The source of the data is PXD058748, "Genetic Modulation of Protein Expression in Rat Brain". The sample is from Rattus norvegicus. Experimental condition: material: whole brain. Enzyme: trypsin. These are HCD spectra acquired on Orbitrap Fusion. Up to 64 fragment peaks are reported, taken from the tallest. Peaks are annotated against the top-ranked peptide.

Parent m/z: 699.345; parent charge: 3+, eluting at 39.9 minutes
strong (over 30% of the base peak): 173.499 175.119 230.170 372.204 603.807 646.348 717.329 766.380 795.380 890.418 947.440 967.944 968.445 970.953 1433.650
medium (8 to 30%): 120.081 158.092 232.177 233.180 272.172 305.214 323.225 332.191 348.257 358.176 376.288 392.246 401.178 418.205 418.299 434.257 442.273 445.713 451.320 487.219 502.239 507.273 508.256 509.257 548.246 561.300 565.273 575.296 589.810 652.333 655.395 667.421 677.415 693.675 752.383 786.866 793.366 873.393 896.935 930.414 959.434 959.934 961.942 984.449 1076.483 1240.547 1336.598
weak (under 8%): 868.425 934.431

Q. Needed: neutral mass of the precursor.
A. The expression (m/z − 1.00728) × 3 evaluates to 2095.013 Da.

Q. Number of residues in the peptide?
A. The peptide has 16 residues.

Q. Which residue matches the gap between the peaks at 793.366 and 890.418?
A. The separation is 97.052, consistent with proline (P) at residue mass 97.053.

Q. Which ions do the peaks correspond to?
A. 175.119 y1, 418.205 y4, 565.273 y5, 793.366 y7, 890.418 y8, 445.713 y8++, 947.440 y9, 1076.483 y10, 1336.598 y12, 1433.650 y13, 717.329 y13++, 795.380 y14++, 392.246 b1, 507.273 b2, 332.191 b3++, 575.296 b7++, 603.807 b8++, 652.333 b9++, 766.380 b11++, 868.425 b13++, 896.935 b14++, 158.092 y1-NH3, 401.178 y4-NH3, 548.246 y5-NH3, 873.393 y8-NH3, 930.414 y9-NH3, 786.866 y14-NH3++, 646.348 b3-NH3, 372.204 b4-NH3++, 693.675 p-NH3+++, 358.176 int. PPY, 487.219 int. PPYE, 120.081 F immonium, 305.214 tag ion

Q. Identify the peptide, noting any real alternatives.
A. [+304.2071]-SDRPPYEGPPMFGGER, 99%

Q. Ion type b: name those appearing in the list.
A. b1, b2, b3, b7, b8, b9, b11, b13 and b14.